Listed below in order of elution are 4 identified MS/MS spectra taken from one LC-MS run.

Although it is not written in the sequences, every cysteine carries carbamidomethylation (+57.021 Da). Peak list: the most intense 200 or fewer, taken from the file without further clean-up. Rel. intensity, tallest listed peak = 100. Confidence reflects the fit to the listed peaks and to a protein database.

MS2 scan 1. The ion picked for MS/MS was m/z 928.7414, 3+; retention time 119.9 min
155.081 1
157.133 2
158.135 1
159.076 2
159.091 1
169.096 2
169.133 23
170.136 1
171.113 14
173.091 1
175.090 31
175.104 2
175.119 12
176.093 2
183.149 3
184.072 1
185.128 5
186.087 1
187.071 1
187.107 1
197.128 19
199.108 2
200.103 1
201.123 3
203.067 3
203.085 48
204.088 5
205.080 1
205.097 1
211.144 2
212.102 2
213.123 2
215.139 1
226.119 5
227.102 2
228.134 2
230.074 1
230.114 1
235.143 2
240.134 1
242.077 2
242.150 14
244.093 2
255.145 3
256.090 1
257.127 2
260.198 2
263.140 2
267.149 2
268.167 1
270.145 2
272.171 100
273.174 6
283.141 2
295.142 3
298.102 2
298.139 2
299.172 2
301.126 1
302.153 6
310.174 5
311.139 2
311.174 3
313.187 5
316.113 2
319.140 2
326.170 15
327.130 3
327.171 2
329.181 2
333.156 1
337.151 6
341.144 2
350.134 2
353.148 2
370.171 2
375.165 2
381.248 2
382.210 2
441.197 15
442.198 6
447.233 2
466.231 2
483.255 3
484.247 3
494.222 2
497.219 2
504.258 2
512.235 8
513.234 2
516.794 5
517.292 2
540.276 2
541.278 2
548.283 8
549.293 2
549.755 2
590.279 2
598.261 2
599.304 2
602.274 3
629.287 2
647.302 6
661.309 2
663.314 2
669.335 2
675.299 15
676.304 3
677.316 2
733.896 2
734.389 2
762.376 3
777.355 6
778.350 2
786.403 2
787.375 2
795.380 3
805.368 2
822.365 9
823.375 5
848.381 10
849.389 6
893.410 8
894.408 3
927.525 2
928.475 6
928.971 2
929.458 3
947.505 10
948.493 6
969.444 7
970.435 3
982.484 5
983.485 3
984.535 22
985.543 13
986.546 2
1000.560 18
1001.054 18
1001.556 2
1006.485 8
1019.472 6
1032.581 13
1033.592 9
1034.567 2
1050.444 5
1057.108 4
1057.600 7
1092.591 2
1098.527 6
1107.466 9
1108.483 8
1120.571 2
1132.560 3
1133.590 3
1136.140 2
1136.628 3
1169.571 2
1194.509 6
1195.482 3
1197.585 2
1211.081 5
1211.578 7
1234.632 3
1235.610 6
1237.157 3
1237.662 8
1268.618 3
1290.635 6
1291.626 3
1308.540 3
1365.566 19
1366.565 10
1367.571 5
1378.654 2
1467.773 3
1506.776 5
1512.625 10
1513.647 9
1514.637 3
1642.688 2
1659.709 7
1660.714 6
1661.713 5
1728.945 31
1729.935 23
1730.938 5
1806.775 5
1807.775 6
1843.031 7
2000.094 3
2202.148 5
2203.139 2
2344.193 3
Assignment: AMVPVEDAYFFFGNSGSDANDTHYK at M+2, probability 99%
Matched intensity: 29%
Backbone bonds with an ion: 16 of 24
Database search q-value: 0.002
Measured neutral mass: 2783.202 Da (M+2 peak)
Order not shown by the fragments: A1-M2, P4-Y9, S17-D18, Y24-K25
Peak identities: 203.09 b2; 175.09 a2; 1365.57 y13; 675.30 internal PVEDAY; 441.20 internal PVED; 326.17 internal PVE; 1366.57 y13 M+1; 848.38 y7; 1512.63 y14; 1107.47 y10; 512.24 internal PVEDA; 548.28 y4; 1659.71 y15; 442.20 internal PVED M+1; 302.15 b3; 1194.51 y11; 1660.71 y15 M+1; 849.39 y7 M+1; 1807.78 y16 M+1; 777.36 y6; 310.17 y2; 1050.44 y9; 1661.71 y15 M+2; 204.09 b2 M+1; 1367.57 y13 M+2; 1806.78 y16; 676.30 internal PVEDAY M+1; 1308.54 y12; 795.38 b8-H2O; 311.17 y2 M+1; 327.17 internal PVE M+1; 513.23 internal PVEDA M+1; 1642.69 y15-NH3; 663.31 y5; 319.14 internal FGN; 447.23 y3; 316.11 internal EDA; 350.13 internal DAY; 176.09 a2 M+1; 298.10 internal EDA-H2O

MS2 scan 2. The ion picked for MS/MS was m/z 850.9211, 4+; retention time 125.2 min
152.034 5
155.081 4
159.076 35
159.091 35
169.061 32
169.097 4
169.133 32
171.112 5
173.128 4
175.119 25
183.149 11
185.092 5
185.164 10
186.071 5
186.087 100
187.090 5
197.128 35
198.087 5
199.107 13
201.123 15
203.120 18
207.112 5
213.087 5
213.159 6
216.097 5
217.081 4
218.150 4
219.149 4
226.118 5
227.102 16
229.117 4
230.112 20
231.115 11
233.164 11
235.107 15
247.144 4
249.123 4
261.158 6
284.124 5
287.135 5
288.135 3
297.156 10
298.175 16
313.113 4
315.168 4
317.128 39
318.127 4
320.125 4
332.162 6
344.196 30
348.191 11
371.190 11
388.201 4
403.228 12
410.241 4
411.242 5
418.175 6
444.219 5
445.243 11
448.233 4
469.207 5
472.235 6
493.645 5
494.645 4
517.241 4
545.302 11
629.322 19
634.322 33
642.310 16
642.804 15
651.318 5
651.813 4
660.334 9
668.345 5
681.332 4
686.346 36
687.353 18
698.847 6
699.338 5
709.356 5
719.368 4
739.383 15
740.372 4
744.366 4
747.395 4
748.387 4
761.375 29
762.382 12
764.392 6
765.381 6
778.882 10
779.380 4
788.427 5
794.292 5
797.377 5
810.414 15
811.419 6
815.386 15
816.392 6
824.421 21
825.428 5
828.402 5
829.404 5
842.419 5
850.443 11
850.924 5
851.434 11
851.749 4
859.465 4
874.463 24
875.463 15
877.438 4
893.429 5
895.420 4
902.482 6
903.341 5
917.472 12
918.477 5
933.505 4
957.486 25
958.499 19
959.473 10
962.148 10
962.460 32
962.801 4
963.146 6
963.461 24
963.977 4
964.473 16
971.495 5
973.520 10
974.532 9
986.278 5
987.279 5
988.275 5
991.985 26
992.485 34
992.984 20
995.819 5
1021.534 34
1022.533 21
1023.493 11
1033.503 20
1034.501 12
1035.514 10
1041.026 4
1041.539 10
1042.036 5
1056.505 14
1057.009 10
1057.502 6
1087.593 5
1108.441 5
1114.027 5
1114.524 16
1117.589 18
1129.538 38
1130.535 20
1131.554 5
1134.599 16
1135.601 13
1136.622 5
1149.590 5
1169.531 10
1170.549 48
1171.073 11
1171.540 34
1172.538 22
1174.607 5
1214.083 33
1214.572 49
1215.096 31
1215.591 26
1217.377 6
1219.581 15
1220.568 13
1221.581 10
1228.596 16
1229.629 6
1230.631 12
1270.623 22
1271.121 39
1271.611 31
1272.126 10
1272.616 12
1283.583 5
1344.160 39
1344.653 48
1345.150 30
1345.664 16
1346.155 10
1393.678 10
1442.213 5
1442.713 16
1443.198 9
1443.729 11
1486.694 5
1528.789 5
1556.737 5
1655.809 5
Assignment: GQMVTPVFISIDADRDTPEVVGDFAANLHER at M+1, probability 99%
Matched intensity: 34%
Backbone bonds with an ion: 17 of 30
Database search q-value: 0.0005
Measured neutral mass: 3399.655 Da (M+1 peak)
Order not shown by the fragments: G1-Q2, V4-T5, A13-V20, G22-D23, N27-E30
Peak identities: 186.09 b2; 1344.65 y24++ M+1; 1170.55 y21++; 1271.12 y23++ M+1; 1344.16 y24++; 317.13 b3; 1129.54 y10; 1214.08 y22++; 169.06 b2-NH3; 1271.61 y23++ M+2; 1345.15 y24++ M+2; 344.20 internal PVF; 175.12 y1; 957.49 y8; 1270.62 y23++; 1130.54 y10 M+1; 298.18 internal VTP; 1442.71 y26++ M+1; 1114.52 y20++ M+1; 964.47 b18-NH3++ M+1; 1228.60 y11; 739.38 y6; 810.41 y7; 1056.51 y19++; 348.19 internal FIS; 371.19 internal VVGD; 445.24 internal TPVF; 1393.68 y25++; 1057.01 y19++ M+1; 973.52 b9; 974.53 b9 M+1; 332.16 internal MVT; 811.42 y7 M+1; 1057.50 y19++ M+2; 287.14 y2-NH3; 842.42 b8-H2O; 668.35 y5; 1442.21 y26++; 187.09 b2 M+1; 651.32 y5-NH3; 1114.03 y20++; 963.98 b18-NH3++; 320.13 internal GDF; 517.24 b5

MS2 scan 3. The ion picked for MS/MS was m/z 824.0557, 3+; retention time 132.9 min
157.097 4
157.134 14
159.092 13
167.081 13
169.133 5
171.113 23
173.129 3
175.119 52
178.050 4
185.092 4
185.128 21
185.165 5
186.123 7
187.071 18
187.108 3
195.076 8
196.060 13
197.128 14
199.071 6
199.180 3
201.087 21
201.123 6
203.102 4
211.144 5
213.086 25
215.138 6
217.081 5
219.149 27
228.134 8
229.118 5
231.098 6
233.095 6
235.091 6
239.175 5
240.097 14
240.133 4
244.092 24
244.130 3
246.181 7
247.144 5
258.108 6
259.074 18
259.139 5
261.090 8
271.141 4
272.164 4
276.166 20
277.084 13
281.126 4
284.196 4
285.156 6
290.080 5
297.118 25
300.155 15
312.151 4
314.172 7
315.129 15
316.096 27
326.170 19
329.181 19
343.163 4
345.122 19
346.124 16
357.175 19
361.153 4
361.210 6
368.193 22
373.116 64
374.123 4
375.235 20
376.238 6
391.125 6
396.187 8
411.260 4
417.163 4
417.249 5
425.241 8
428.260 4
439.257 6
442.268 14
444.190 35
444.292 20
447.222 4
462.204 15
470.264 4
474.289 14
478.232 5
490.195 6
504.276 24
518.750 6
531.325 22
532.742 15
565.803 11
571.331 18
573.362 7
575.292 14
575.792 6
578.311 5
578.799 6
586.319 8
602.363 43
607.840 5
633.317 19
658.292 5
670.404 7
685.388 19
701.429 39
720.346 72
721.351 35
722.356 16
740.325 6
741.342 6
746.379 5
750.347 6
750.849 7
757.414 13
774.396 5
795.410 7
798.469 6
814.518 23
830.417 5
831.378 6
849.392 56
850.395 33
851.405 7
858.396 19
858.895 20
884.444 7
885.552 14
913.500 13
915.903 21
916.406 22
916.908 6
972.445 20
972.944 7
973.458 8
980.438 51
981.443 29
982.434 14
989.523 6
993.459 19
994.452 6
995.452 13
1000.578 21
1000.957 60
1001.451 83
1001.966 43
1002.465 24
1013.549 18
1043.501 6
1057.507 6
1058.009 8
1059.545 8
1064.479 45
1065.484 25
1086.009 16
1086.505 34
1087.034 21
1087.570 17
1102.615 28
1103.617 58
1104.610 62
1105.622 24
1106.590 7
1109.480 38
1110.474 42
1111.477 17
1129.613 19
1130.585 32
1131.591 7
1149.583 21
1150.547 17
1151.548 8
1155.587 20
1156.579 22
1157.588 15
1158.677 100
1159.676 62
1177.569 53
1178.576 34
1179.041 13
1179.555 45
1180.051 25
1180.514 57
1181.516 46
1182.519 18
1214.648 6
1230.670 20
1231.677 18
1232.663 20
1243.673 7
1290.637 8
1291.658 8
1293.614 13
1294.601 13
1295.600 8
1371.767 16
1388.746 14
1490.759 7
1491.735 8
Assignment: IGEGLGLDTDAILAEMESEEVTR, carrying a sodium ion in place of a proton (+21.982 Da) at an undetermined site, probability 90%
Measured neutral mass: 2469.145 Da
Peak identities: 1001.45 y18++ M+1; 720.35 y6; 1000.96 y18++; 1180.51 y10; 849.39 y7; 1177.57 b12; 175.12 y1; 980.44 y8; 1181.52 y10 M+1; 1064.48 b11; 1110.47 y9 M+1; 1109.48 y9; 721.35 y6 M+1; 1086.51 y20++ M+1; 1178.58 b12 M+1; 850.40 y7 M+1; 981.44 y8 M+1; 1065.48 b11 M+1; 244.09 internal GEG; 504.28 y4; 171.11 b2; 916.41 y16++ M+1; 915.90 y16++; 375.24 y3; 276.17 y2; 858.90 y15++ M+1; 972.45 y17++; 993.46 b10; 633.32 y5; 858.40 y15++; 329.18 a4; 357.18 b4; 1182.52 y10 M+2; 1111.48 y9 M+2; 346.12 internal ESE; 1086.01 y20++; 722.36 y6 M+2; 300.16 b3; 442.27 a5; 1179.04 y22++; 1058.01 y19++ M+1; 228.13 internal GLG; 851.41 y7 M+2; 972.94 y17++ M+1; 314.17 internal LAE; 1057.51 y19++; 916.91 y16++ M+2; 376.24 y3 M+1; 831.38 y7-H2O; 259.14 y2-NH3; 470.26 b5; 284.20 internal LGL; 244.13 y4-NH3++

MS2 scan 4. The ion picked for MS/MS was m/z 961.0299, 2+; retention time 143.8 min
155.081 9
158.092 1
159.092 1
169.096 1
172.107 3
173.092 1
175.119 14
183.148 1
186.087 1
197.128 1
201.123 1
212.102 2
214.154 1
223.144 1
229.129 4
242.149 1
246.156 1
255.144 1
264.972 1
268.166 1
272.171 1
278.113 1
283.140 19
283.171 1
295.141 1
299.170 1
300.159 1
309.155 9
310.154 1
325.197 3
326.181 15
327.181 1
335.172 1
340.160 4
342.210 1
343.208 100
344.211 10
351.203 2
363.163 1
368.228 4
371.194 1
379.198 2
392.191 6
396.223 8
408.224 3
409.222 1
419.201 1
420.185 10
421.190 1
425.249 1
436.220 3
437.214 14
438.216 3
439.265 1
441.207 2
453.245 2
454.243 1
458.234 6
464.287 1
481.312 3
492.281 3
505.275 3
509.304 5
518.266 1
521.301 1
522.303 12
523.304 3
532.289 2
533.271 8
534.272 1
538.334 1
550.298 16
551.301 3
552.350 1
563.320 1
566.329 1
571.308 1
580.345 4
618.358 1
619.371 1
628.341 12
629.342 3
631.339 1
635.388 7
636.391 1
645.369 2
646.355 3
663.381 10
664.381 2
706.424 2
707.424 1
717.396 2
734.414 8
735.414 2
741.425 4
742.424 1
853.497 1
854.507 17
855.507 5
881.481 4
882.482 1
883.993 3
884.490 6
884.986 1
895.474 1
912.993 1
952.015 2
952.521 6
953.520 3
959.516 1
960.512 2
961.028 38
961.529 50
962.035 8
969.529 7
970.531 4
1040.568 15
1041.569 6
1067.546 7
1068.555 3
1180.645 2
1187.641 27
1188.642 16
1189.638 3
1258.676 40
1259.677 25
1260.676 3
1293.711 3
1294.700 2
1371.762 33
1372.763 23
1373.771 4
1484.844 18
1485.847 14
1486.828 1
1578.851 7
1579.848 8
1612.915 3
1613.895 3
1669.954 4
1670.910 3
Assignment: PGPGQLLAFADLIGLDPAR, probability 99%
Error: -0.9 ppm
Matched intensity: 90%
Backbone bonds with an ion: 15 of 18
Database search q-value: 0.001
Measured neutral mass: 1920.045 Da
Order not shown by the fragments: P1-G2, P3-G4, G14-L15
Peak identities: 343.21 y3; 961.53 precursor++ M+1; 1258.68 y12; 961.03 precursor++; 1371.76 y13; 1187.64 y11; 1259.68 y12 M+1; 1372.76 y13 M+1; 283.14 internal PGQ; 1484.84 y14; 854.51 y8; 1188.64 y11 M+1; 550.30 b6; 1040.57 y10; 326.18 y3-NH3; 437.21 b5; 175.12 y1; 1485.85 y14 M+1; 522.30 a6; 628.34 y6; 344.21 y3 M+1; 663.38 b7; 420.19 b5-NH3; 309.16 b4; 155.08 b2; 962.04 precursor++ M+2; 734.41 b8; 1579.85 b16 M+1; 396.22 internal PGQL; 533.27 b6-NH3; 635.39 a7; 969.53 y9; 1067.55 b11; 1578.85 b16; 1041.57 y10 M+1; 884.49 y17++ M+1; 952.52 b10; 458.23 y4; 855.51 y8 M+1; 509.30 internal PGQLL; 881.48 b9; 340.16 internal GPGQ; 229.13 y2-NH3; 741.43 y7; 970.53 y9 M+1; 1373.77 y13 M+2; 580.35 internal PGQLLA; 1260.68 y12 M+2; 883.99 y17++; 646.36 b7-NH3; 629.34 y6 M+1; 1293.71 b13; 1068.56 b11 M+1; 551.30 b6 M+1; 325.20 y3-H2O; 1612.92 y15; 438.22 b5 M+1; 523.30 a6 M+1; 1189.64 y11 M+2; 953.52 b10 M+1; 1180.65 b12; 532.29 b6-H2O; 212.10 internal GPG; 441.21 y4-NH3; 717.40 b8-NH3; 664.38 b7 M+1; 952.02 precursor-H2O++; 706.42 a8; 645.37 b7-H2O; 735.41 b8 M+1; 299.17 internal GQL; 853.50 a9; 636.39 a7 M+1; 742.42 y7 M+1; 534.27 b6-NH3 M+1; 882.48 b9 M+1; 707.42 a8 M+1; 242.15 internal QL; 169.10 internal PA; 884.99 y17++ M+2; 419.20 b5-H2O; 246.16 y2; 409.22 a5; 186.09 internal GQ; 158.09 y1-NH3; 421.19 b5-NH3 M+1; 327.18 y3-NH3 M+1; 214.15 internal QL-CO

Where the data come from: Species listed for the study: Alteromonas macleodii and Ruegeria pomeroyi DSS-3. Digestion: trypsin. Measurements were performed with Orbitrap Fusion as the instrument.